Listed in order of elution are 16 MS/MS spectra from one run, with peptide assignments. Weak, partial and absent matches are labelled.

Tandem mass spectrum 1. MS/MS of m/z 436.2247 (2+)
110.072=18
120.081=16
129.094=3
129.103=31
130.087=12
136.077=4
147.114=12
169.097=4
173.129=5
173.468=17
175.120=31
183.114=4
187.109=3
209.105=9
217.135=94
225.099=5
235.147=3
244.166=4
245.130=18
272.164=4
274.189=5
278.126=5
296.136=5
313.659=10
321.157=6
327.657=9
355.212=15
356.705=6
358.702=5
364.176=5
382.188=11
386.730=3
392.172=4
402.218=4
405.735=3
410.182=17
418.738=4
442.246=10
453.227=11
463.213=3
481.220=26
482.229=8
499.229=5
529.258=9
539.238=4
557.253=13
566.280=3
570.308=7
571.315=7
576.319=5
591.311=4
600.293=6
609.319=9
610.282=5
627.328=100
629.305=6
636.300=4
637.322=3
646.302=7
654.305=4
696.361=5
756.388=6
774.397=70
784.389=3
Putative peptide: PFGGASHAK, very high
Calculated mass: 870.4348 Da
Matched intensity: 60%
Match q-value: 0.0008
Organism: Homo sapiens
Order not shown by the fragments: G4-A5
Peaks accounted for: {"y1": 147.114, "y3": 355.212, "y4": 442.246, "y6": 570.308, "y7": 627.328, "y8": 774.397, "b2": 245.130, "b7": 654.305, "b7 2+": 327.657, "y1-H2O": 129.103, "y1-NH3": 130.087, "y7-H2O": 609.319, "y8-H2O": 756.388, "b7-H2O": 636.300, "a2": 217.135, "int(HA)": 209.105, "int(SH)": 225.099, "int(ASH-H2O)": 278.126, "int(ASH)": 296.136, "Imm-H": 110.072, "Imm-F": 120.081}

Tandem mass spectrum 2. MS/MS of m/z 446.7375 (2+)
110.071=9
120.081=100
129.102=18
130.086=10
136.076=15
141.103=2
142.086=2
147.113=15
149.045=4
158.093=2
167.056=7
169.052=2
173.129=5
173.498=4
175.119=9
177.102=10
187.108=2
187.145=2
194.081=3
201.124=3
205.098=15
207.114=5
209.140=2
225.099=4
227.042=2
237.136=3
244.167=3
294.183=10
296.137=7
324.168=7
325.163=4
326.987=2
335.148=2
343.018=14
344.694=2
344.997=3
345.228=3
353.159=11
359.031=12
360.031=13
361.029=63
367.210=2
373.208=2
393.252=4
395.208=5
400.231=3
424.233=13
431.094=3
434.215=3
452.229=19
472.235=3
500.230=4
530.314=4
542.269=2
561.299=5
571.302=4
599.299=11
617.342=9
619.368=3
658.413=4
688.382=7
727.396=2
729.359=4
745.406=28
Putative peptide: FGASHVFK, very high
Calculated mass: 891.4603 Da
Matched intensity: 55%
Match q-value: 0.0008
Organism: Homo sapiens
Order not shown by the fragments: none
Peaks accounted for: {"y1": 147.113, "y2": 294.183, "y3": 393.252, "y4": 530.314, "y5": 617.342, "y6": 688.382, "y6 2+": 344.694, "y7": 745.406, "y7 2+": 373.208, "b2": 205.098, "b5": 500.230, "b6": 599.299, "y1-H2O": 129.102, "y1-NH3": 130.086, "y7-H2O": 727.396, "a2": 177.102, "a5": 472.235, "a6": 571.302, "int(HV-CO)": 209.140, "int(SH)": 225.099, "int(HV)": 237.136, "int(ASH)": 296.137, "int(SHV)": 324.168, "int(GASH)": 353.159, "int(ASHV)": 395.208, "Imm-H": 110.071, "Imm-F": 120.081}

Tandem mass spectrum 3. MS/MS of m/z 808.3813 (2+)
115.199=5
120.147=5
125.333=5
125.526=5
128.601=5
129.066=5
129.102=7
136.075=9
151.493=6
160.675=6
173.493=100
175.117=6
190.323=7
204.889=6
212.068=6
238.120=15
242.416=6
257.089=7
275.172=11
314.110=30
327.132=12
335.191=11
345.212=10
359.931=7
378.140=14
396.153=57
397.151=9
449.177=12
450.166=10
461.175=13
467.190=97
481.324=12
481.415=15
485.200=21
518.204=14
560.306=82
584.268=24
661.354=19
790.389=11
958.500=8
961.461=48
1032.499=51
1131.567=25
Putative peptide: (fo)-SNPSAVAGNETPGASTK, high
Calculated mass: 1614.7485 Da
Matched intensity: 57%
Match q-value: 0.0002
Organism: Homo sapiens
Order not shown by the fragments: S1-P3, S4-A5, G8-N9, P12-A14, S15-K17
Peaks accounted for: {"y3": 335.191, "y6": 560.306, "y7": 661.354, "y8": 790.389, "y10": 961.461, "y11": 1032.499, "y12": 1131.567, "b3": 327.132, "b5": 485.200, "b6": 584.268, "y1-H2O": 129.102, "b2-H2O": 212.068, "b4-H2O": 396.153, "b5-H2O": 467.190, "int(AG)": 129.066}

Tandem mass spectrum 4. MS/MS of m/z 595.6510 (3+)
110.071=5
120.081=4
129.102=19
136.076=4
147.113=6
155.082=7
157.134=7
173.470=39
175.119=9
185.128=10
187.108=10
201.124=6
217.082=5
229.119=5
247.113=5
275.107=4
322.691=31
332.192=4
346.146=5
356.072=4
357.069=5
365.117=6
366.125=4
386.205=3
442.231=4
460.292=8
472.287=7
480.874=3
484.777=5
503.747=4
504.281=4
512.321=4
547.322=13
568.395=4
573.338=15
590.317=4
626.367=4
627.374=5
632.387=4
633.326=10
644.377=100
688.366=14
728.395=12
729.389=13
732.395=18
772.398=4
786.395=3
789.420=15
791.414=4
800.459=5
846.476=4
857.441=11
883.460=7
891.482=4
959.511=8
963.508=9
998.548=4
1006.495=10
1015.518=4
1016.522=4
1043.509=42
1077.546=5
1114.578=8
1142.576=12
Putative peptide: KGEK(cm)DIPGLTDTTVPR, low; or K(cm)GEKDIPGLTDTTVPR, very low
Peaks accounted for for the first candidate: {"y1": 175.119, "y4": 472.287, "y5": 573.338, "y6": 688.366, "y7": 789.420, "y9": 959.511, "b6": 729.389, "b8": 883.460, "b8 2+": 442.231, "y7-NH3": 772.398, "y7-H2O 2+": 386.205, "y14-H2O 2+": 791.414}

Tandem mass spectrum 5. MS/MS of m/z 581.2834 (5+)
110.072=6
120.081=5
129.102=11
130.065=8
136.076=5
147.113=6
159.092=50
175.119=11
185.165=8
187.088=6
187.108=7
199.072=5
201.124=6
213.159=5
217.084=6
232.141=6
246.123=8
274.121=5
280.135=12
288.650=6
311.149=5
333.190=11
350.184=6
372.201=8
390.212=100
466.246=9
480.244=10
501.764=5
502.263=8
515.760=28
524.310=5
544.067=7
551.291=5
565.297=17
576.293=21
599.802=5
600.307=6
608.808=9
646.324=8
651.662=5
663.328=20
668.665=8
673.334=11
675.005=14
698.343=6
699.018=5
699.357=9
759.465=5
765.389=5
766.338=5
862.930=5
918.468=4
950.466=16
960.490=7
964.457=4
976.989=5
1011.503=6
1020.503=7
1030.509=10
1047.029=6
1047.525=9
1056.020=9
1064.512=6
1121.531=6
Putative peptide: K(cm)NNRQPYAVSELAGHQTSAESWGTGR, moderate
Peaks accounted for: {"y1": 175.119, "y2": 232.141, "y3": 333.190, "y4": 390.212, "y5": 576.293, "y5 2+": 288.650, "y6": 663.328, "y25 5+": 544.067, "b5": 699.357, "b5 2+": 350.184, "b7 2+": 480.244, "b8": 1030.509, "b8 2+": 515.760, "b9 2+": 565.297, "b10 2+": 608.808, "b11 2+": 673.334, "b13 2+": 765.389, "b17 2+": 976.989, "b17 3+": 651.662, "b18 2+": 1020.503, "b19 2+": 1056.020, "y4-H2O": 372.201, "y5-NH3 2+": 280.135, "b10-H2O 2+": 599.802, "b10-NH3 2+": 600.307, "b18-H2O 2+": 1011.503, "b19-H2O 2+": 1047.029, "b19-NH3 2+": 1047.525, "int(VS)": 187.108, "int(SE-H2O)": 199.072, "int(SE)": 217.084, "int(SW)": 274.121, "Imm-H": 110.072, "Imm-Y": 136.076, "Imm-W": 159.092}

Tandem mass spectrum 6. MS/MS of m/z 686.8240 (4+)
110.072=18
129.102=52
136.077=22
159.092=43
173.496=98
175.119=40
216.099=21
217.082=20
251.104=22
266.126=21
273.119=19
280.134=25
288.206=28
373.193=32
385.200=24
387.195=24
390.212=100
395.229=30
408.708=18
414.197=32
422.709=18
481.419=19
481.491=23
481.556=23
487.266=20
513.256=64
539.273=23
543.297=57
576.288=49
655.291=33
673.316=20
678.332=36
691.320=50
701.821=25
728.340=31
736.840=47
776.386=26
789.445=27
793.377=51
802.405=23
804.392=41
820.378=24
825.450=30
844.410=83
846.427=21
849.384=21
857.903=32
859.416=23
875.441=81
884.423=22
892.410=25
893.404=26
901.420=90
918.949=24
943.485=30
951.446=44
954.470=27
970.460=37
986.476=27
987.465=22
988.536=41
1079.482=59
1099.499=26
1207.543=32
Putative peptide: NNRQPYAVSELAGHQTSAES(fo)WGTGR, high
Calculated mass: 2743.2699 Da
Matched intensity: 57%
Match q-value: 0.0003
Organism: Homo sapiens
Order not shown by the fragments: N1-R3, P5-Y6, A12-H14, T16-A18, G22-G24
Peaks accounted for: {"y1": 175.119, "y4": 390.212, "y5": 576.288, "y6": 691.320, "y7": 820.378, "y10": 1079.482, "y11": 1207.543, "y14 2+": 736.840, "y15 2+": 793.377, "y16 2+": 857.903, "y17 2+": 901.420, "y19 2+": 986.476, "b3": 385.200, "b4": 513.256, "b6 2+": 387.195, "b7": 844.410, "b7 2+": 422.709, "b8": 943.485, "y4-NH3": 373.193, "y5-NH3 2+": 280.134, "y6-H2O": 673.316, "y16-NH3 2+": 849.384, "y17-H2O 2+": 892.410, "b7-NH3 2+": 414.197, "b16-NH3 2+": 875.441, "b17-NH3 2+": 918.949, "b18-NH3 2+": 954.470, "int(GTG)": 216.099, "int(SE)": 217.082, "int(HQ)": 266.126, "Imm-H": 110.072, "Imm-Y": 136.077, "Imm-W": 159.092}

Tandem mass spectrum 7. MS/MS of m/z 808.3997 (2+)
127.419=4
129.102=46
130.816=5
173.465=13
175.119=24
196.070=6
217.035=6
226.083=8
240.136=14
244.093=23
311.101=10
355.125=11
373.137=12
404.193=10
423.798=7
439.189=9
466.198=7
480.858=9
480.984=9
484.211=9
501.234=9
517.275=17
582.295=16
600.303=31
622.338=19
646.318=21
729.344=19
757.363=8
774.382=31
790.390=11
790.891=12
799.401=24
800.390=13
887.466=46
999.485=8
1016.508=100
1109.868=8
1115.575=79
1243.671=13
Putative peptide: (fo)-TNEKVELQELNDR, high
Calculated mass: 1614.7849 Da
Matched intensity: 73%
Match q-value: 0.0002
Order not shown by the fragments: T1-N2, N11-D12
Peaks accounted for: {"y1": 175.119, "y3": 404.193, "y4": 517.275, "y5": 646.318, "y6": 774.382, "y7": 887.466, "y8": 1016.508, "y9": 1115.575, "y10": 1243.671, "y10 2+": 622.338, "b2": 244.093, "b3": 373.137, "b4": 501.234, "b5": 600.303, "b6": 729.344, "y8-NH3": 999.485, "b2-H2O": 226.083, "b3-H2O": 355.125, "b4-NH3": 484.211, "b5-H2O": 582.295, "precursor-H2O 2+": 799.401}

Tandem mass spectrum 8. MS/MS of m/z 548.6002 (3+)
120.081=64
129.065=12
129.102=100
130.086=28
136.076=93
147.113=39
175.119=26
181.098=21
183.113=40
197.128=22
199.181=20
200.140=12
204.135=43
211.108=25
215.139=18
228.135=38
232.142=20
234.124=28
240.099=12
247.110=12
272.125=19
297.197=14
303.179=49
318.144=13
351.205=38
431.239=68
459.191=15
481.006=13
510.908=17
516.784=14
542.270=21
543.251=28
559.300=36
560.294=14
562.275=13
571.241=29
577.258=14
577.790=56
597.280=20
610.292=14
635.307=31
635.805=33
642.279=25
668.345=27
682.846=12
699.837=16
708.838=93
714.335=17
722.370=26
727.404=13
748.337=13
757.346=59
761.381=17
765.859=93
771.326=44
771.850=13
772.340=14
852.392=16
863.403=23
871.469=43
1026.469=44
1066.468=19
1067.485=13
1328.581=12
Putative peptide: no reliable match

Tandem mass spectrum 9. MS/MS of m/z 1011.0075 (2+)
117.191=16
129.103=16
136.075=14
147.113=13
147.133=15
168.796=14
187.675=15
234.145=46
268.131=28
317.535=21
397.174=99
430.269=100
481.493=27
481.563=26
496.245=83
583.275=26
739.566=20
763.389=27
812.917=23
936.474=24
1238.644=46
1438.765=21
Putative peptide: IN(-nh3)GEVSSISSKFETEPVSK, moderate
Peaks accounted for: {"y1": 147.113, "y2": 234.145, "y4": 430.269, "y8": 936.474, "y11": 1238.644, "y13": 1438.765, "y14 2+": 763.389, "y15 2+": 812.917, "b3": 268.131, "b4": 397.174, "b5": 496.245, "b6": 583.275, "y1-H2O": 129.103}

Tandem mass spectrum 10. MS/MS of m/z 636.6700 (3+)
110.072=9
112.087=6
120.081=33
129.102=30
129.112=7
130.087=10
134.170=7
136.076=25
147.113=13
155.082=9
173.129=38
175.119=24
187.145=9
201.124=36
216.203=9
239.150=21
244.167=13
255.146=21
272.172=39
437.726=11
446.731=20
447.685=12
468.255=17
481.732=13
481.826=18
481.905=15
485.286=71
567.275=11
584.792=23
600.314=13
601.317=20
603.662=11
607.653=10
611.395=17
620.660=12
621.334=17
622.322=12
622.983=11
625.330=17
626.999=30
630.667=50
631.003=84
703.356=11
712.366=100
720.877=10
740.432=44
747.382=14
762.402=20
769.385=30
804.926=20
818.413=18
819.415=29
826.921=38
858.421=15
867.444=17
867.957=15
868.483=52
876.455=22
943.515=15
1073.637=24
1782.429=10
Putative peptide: no peptide assigned

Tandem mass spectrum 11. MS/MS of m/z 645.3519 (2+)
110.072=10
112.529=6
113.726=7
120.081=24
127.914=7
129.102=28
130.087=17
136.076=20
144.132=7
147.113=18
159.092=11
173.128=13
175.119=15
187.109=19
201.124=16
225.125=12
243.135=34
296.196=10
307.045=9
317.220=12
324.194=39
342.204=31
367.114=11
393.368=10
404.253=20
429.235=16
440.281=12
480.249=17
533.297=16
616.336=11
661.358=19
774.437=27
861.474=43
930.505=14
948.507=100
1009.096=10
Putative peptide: (fo)-LTVSSLQESGLK, high
Calculated mass: 1288.6874 Da
Matched intensity: 71%
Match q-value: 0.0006
Organism: Homo sapiens
Order not shown by the fragments: L1-T2, G10-L11
Peaks accounted for: {"y1": 147.113, "y3": 317.220, "y4": 404.253, "y5": 533.297, "y6": 661.358, "y7": 774.437, "y8": 861.474, "y9": 948.507, "b2": 243.135, "b3": 342.204, "b4": 429.235, "y1-H2O": 129.102, "y1-NH3": 130.087, "y9-H2O": 930.505, "b2-H2O": 225.125, "b3-H2O": 324.194, "int(TV-CO)": 173.128, "int(VS)": 187.109, "int(TV)": 201.124}

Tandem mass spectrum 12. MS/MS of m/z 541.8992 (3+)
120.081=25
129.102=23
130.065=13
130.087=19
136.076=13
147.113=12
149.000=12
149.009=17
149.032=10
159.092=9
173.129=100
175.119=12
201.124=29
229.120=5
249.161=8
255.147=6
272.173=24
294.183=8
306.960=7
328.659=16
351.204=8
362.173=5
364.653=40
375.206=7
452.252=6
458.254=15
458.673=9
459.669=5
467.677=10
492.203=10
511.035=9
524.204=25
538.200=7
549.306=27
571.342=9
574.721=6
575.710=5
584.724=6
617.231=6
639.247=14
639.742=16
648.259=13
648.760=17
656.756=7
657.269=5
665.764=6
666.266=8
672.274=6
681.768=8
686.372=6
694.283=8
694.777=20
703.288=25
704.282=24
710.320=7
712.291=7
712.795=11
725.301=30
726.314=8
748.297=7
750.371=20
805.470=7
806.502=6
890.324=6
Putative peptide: SIQFVDWC(cm)PTGFK plus a calcium ion in place of two protons (+37.947 Da), site not determined, high
Peaks accounted for: {"y1": 147.113, "y2": 294.183, "y3": 351.204, "y4": 452.252, "y5": 549.306, "y6": 710.320, "y9 2+": 574.721, "y10 2+": 648.259, "y11 2+": 712.291, "b2": 201.124, "y1-H2O": 129.102, "y1-NH3": 130.087, "y10-H2O 2+": 639.247, "y10-NH3 2+": 639.742, "y11-H2O 2+": 703.288, "a2": 173.129, "int(QFV)": 375.206, "Imm-F": 120.081, "Imm-W": 159.092, "y10 2+ M+1": 648.760, "y11 2+ M+1": 712.795}

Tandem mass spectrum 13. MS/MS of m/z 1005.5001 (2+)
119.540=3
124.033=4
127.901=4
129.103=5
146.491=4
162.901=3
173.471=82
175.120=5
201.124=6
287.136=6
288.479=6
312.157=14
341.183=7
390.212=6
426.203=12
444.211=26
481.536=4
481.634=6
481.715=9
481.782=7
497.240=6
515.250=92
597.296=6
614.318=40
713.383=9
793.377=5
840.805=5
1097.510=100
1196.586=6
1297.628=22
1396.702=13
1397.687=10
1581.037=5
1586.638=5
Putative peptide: (fo)-TVTNAVVTVPAYFNDSQR, moderate; or TVT(fo)NAVVTVPAYFNDSQR, very low
Organism: Homo sapiens
Peaks accounted for for the first candidate: {"y1": 175.120, "y3": 390.212, "y9": 1097.510, "y10": 1196.586, "y11": 1297.628, "y12": 1396.702, "b4": 444.211, "b5": 515.250, "b6": 614.318, "b7": 713.383, "b3-H2O": 312.157, "b4-H2O": 426.203, "b5-H2O": 497.240, "b6-NH3": 597.296, "a2": 201.124, "int(TNA)": 287.136}

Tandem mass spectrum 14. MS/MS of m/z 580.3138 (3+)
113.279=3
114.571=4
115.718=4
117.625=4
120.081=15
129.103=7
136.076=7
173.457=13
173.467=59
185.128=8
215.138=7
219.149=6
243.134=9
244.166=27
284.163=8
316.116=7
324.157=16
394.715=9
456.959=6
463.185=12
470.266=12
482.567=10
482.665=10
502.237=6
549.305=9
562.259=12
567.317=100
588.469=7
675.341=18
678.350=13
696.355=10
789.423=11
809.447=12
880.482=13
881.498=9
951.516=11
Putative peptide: VFDEAILAALEPPEPK, very high
Calculated mass: 1737.9189 Da
Matched intensity: 67%
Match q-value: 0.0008
Organism: Homo sapiens
Order not shown by the fragments: V1-A5, P13-E14, P15-K16
Peaks accounted for: {"y2": 244.166, "y4": 470.266, "y5": 567.317, "y5 2+": 284.163, "y6": 696.355, "y7": 809.447, "y8": 880.482, "y9": 951.516, "b5": 562.259, "b6": 675.341, "y1-H2O": 129.103, "y5-H2O": 549.305, "y6-H2O": 678.350, "a2": 219.149, "int(AI)": 185.128, "int(LE-CO)": 215.138, "int(LE)": 243.134, "int(DEA)": 316.116, "int(EPP)": 324.157, "int(FDEA)": 463.185, "Imm-F": 120.081}

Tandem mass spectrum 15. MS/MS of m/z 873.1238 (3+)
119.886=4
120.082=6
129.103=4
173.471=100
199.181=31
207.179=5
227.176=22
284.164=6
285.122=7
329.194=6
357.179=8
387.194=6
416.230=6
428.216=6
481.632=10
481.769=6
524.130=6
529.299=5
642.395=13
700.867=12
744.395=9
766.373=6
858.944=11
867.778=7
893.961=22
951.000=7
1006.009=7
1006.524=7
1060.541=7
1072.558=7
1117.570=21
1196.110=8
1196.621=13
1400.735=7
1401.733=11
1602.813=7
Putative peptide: ILTFDQLALDSPK(cm)GC(cm)GTVLLSGPR, low
Peaks accounted for: {"y3": 329.194, "y4": 416.230, "y5": 529.299, "y6": 642.395, "y10": 1060.541, "y11": 1117.570, "y13": 1400.735, "y13 2+": 700.867, "y17 2+": 893.961, "y22 2+": 1196.110, "b2": 227.176, "y19-NH3 2+": 1006.009, "a2": 199.181, "int(DQL)": 357.179, "int(DQLA)": 428.216, "Imm-F": 120.082, "y22 2+ M+1": 1196.621, "y13 M+1": 1401.733}

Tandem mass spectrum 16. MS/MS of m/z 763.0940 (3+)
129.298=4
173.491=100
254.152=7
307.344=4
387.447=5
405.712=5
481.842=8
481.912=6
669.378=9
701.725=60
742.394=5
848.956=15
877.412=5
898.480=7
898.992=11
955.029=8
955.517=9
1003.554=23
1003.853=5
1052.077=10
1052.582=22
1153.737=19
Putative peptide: LAPPLVTLLSGEPEVQYVALR plus a sodium ion in place of a proton (+21.982 Da), site not determined, low
Peaks accounted for: {"y15 2+": 848.956, "y16 2+": 898.480, "y17 2+": 955.029, "y18 2+": 1003.554, "y19 2+": 1052.077, "y19 3+": 701.725, "y19 2+ M+1": 1052.582}

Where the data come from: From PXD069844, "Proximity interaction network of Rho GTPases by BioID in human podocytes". The specimen is from Homo sapiens. The proteins were cleaved with trypsin. Instrument: Orbitrap Fusion.